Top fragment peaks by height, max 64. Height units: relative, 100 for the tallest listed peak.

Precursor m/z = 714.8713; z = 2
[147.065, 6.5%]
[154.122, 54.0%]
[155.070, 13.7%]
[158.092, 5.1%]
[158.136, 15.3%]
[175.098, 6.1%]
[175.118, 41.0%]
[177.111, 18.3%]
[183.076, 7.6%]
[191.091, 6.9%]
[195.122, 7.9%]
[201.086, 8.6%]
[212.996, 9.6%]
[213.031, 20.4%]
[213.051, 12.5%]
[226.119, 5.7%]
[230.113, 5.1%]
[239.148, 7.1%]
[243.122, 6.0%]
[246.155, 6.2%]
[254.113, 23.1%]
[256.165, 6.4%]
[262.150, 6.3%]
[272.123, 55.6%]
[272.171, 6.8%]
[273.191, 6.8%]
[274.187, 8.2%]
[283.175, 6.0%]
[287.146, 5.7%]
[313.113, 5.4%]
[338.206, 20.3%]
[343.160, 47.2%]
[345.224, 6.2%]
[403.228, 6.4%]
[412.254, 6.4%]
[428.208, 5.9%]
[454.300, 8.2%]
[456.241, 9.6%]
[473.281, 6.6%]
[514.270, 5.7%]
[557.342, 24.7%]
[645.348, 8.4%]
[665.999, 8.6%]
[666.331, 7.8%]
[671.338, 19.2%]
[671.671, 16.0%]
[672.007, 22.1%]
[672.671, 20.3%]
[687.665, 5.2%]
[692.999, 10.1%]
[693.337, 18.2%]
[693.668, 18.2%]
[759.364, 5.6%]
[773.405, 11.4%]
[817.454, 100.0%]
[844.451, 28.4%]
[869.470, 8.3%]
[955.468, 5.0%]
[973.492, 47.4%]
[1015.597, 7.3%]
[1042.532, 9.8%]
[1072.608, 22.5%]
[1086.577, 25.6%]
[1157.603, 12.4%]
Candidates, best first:
- [+42.0106]-ASAAIEAQLEEVR: 99%
Molecular formula: C60H101N17O23
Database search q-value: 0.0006
Neutral mass: 1427.728 Da
Peak identities:
175.12  y1+
274.19  y2+
403.23  y3+
645.35  y5+
773.41  y6+
844.45  y7+
973.49  y8+
1086.58  y9+
1157.60  y10+
201.09  b2+
272.12  b3+
343.16  b4+
456.24  b5+
158.09  y1-NH3+
183.08  b2-H2O+
254.11  b3-H2O+
230.11  int. SAA
256.17  int. AAI

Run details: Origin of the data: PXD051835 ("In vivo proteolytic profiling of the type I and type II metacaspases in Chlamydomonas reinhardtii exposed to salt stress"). The analysed material came from Chlamydomonas reinhardtii. Sample conditions: material: cells; extract: N-terminal peptides enriched by strong cation exchange; mix: wild type (light label) and metacaspase mutant (heavy label). Protein cleavage by trypsin. Acquisition: HCD on Q Exactive HF.